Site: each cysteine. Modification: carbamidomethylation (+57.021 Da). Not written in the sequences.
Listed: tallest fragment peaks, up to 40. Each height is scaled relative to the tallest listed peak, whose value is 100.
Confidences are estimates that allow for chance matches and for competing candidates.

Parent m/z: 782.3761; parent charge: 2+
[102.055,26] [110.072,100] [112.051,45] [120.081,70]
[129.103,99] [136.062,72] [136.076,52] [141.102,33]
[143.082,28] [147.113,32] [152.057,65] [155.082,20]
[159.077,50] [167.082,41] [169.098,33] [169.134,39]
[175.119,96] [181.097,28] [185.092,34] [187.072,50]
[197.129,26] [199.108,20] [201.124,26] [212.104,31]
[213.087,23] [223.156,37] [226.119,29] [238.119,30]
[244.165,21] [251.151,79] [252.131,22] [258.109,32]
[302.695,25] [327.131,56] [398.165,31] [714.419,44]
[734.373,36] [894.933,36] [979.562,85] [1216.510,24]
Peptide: no peptide assigned
Precursor neutral mass: 1562.738 Da

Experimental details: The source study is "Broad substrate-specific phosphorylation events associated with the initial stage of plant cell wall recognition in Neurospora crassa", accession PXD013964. Sample: Neurospora crassa. Conditions of this sample: strain: FGSC 2489; genotype: wild type; medium: Vogel's salts, pre-grown on 2% sucrose; treatment: D-galacturonic acid + L-rhamnose; dose: 1 mM each; time: 2 minute; extract: IMAC phosphopeptide enrichment. Spectrometer: Q Exactive.